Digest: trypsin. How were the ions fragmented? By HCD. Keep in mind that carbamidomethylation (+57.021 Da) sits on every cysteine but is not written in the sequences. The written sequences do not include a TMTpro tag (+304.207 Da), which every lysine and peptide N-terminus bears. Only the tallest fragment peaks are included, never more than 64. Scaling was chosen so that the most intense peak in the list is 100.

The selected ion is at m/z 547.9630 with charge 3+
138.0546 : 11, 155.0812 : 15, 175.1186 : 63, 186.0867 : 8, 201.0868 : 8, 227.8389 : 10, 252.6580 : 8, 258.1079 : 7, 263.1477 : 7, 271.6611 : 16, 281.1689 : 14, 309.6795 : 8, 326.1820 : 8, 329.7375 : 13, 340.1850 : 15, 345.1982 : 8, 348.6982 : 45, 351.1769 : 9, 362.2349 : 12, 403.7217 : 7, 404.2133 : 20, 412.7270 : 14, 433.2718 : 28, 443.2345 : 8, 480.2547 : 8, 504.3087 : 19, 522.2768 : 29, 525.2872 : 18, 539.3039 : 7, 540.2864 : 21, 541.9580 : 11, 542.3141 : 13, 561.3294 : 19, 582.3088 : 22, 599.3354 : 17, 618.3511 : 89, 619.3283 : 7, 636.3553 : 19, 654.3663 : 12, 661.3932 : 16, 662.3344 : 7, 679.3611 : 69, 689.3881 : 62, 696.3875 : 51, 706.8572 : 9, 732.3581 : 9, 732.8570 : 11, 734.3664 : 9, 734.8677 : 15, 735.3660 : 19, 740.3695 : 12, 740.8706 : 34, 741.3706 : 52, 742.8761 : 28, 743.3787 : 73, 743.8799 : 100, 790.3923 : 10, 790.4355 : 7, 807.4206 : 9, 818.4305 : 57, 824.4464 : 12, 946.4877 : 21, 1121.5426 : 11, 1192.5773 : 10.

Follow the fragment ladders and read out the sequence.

Given a precursor m/z of 547.9630 and a charge of 3+, the neutral mass equals 1640.867 Da.

y ladder (C-terminus first), start = water + proton (19.018):
y1 175.1186: +156.1008 = R
y? 542.3141: +367.1955 = a gap that this step does not resolve
y? 599.3354: +57.0213 = G
y? 696.3875: +97.0521 = P
y? 824.4464: +128.0589 = Q
Step from the last y ion to MH+: 817.43 = a gap that this step does not resolve

b ladder (N-terminus first), start = proton (1.007):
b1 362.2349: +361.2276 = G with the terminal +304.21
b2 433.2718: +71.0369 = A
b3 504.3087: +71.0369 = A
b4 561.3294: +57.0207 = G
b5 618.3511: +57.0217 = G
b6 689.3881: +71.0370 = A
b7 818.4305: +129.0424 = E
b8 946.4877: +128.0572 = Q

Sequence with mass gaps: GAAGGAEQPG[gap 367.1955]R.

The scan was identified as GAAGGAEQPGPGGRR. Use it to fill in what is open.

- PGGR: calculated 367.197, observed 367.1955
Whole peptide: calculated 1640.867 Da, measured 1640.867.

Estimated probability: 0.99
Identified fragments: 155.0812 [internal PG]; 175.1186 [y1]; 186.0867 [internal AGG]; 201.0868 [internal AE]; 258.1079 [internal EQ]; 263.1477 [y5-17(2+)]; 271.6611 [y5(2+)]; 340.1850 [y7-17(2+)]; 348.6982 [y7(2+)]; 362.2349 [b1]; 404.2133 [y8-17(2+)]; 412.7270 [y8(2+)]; 433.2718 [b2]; 504.3087 [b3]; 522.2768 [internal PGPGGR]; 525.2872 [y5-17]; 541.9580 [parent-18(3+)]; 542.3141 [y5]; 561.3294 [b4]; 582.3088 [y6-17]; 599.3354 [y6]; 618.3511 [b5]; 661.3932 [a6]; 679.3611 [y7-17]; 689.3881 [b6]; 696.3875 [y7]; 790.4355 [a7]; 807.4206 [y8-17]; 818.4305 [b7]; 824.4464 [y8]; 946.4877 [b8]; 1121.5426 [y12-17]; 1192.5773 [y13-17]